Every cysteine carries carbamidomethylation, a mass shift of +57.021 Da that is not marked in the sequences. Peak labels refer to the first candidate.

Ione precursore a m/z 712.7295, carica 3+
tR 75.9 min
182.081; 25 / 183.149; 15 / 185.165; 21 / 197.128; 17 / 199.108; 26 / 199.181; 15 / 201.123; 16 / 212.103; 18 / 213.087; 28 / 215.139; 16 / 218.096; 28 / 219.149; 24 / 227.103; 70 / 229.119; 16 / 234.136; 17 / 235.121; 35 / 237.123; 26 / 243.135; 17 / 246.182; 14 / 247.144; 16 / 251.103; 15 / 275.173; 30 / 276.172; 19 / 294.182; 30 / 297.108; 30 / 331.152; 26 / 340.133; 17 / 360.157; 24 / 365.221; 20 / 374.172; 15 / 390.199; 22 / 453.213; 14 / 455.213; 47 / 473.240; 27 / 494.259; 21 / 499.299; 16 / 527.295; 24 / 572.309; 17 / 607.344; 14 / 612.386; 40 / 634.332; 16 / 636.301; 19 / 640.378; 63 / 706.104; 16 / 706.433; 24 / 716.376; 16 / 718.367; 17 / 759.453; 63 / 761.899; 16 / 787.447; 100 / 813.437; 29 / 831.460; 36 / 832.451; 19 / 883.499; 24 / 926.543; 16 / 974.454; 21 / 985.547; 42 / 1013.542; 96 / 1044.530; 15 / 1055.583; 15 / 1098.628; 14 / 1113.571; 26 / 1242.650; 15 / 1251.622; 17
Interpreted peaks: y2 +VK = 246.18; y8 = 926.54; y9 +E = 1055.58; b2 +HP = 235.12; b7 = 718.37; b8 +L = 831.46; b12^2 = 634.33; b15^2 +PWL = 832.45; b3-H2O = 331.15; b8-H2O = 813.44
Shortlist:
  HPNQALGLHLEGPWLNLVK | likely
  HPNQALGLHLEGPWLNIVK | unlikely
The sequence fits with Ile and with Leu.
Precursor neutral mass: 2135.167 Da

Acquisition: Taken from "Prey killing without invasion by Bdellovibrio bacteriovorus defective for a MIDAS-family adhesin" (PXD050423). Experimental condition: organism: Escherichia coli prey with Bdellovibrio bacteriovorus predator; strain: B. bacteriovorus HD100 Δbd0875 on E. coli S17-1; material: empty bdelloplasts enriched by Percoll gradient; genotype: predator deletion of bd0875 (MIDAS adhesin). The proteins underwent trypsin digestion. Fragmentation: HCD; instrument: Q Exactive.